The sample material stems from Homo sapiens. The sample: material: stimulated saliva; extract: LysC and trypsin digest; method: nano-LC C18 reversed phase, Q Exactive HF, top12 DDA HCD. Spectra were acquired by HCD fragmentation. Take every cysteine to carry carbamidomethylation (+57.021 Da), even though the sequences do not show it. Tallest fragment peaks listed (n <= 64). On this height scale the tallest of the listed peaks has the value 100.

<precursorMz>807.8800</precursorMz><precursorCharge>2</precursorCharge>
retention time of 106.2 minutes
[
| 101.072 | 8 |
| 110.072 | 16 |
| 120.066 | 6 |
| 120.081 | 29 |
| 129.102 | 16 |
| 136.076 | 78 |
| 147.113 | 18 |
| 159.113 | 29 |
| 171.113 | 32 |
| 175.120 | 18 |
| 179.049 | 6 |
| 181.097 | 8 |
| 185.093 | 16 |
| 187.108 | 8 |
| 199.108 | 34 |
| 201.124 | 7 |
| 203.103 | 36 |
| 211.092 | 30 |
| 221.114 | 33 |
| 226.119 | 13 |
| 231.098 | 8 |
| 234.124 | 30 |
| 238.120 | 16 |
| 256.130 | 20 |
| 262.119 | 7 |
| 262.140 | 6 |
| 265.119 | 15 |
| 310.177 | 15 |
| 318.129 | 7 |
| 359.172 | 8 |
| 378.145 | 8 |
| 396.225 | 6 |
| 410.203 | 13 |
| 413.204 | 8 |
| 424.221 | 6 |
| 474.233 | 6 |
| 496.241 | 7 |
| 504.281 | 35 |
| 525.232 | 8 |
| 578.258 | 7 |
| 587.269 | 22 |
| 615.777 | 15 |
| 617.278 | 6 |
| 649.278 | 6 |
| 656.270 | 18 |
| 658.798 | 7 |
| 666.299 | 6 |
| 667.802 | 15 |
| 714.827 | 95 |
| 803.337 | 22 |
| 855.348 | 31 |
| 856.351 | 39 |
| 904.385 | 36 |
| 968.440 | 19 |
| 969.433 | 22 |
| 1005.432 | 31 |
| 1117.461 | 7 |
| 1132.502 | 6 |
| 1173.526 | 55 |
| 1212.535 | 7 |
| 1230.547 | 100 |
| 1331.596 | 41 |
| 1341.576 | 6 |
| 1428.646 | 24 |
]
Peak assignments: 1230.547: y11; 714.827: y13++; 1173.526: y10; 1331.596: y12; 203.103: internal TT; 904.385: y7; 199.108: internal PT; 171.113: internal PT-CO; 1005.432: y8; 120.081: immonium F; 159.113: a2; 1428.646: y13; 803.337: y6; 587.269: y10++; 256.130: internal PTG; 147.113: y1; 656.270: y5; 238.120: internal PTG-H2O; 129.102: y1-H2O; 185.093: internal TT-H2O; 615.777: y11++; 226.119: internal GPA; 181.097: internal PT-H2O; 187.108: b2; 1212.535: y11-H2O; 578.258: y10-H2O++; 496.241: y4; 666.299: y12++; 262.140: y2; 424.221: b5-H2O
Plausible peptides:
1. SVPTGPATTFCSFDK (prob. 99%)
PTMs: only the fixed ones
Measured neutral mass: 1613.745 Da
Order not shown by the fragments: S1-V2, P6-A7, S12-F13